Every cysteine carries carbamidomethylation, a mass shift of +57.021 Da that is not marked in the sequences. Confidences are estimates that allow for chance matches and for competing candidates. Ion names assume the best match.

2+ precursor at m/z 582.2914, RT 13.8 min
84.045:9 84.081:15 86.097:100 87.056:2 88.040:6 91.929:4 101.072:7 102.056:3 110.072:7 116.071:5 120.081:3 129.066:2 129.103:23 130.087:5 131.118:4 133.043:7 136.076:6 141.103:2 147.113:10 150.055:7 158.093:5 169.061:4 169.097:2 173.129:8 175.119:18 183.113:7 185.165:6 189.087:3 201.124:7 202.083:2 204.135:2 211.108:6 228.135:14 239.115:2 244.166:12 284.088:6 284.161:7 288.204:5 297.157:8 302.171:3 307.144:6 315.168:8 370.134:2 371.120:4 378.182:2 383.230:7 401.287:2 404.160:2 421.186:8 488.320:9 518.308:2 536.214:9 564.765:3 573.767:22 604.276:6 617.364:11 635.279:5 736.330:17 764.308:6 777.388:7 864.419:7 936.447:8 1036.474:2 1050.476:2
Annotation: 147.113 = y1 +K, 307.144 = y2 +C, 421.186 = y3 +N, 536.214 = y4 +D, 635.279 = y5 +V, 736.330 = y6 +T, 936.447 = y8 +SI, 228.135 = b2 +IN, 315.168 = b3 +S, 129.103 = y1-H2O, 130.087 = y1-NH3, 404.160 = y3-NH3, 211.108 = b2-NH3, 297.157 = b3-H2O, 173.129 = int. SI-CO, 183.113 = int. SI-H2O, 201.124 = int. SI, 202.083 = int. NS, 284.161 = int. SIT-H2O, 302.171 = int. SIT, 84.081 = Imm-K-NH3, 86.097 = Imm-L/I, 87.056 = Imm-N, 88.040 = Imm-D, 133.043 = Imm-C(cam)
Best candidate: INSITVDNCK (prob. 0.99)
Modifications: only the fixed ones
Calculated monoisotopic mass: 1162.5652 Da
Intensity explained: 57%
Neutral mass: 1162.568 Da
Order not shown by the fragments: I1-N2

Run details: The sample analysed here came from Mus musculus. The enzyme used for digestion was trypsin. Measurements were performed with Q Exactive as the instrument.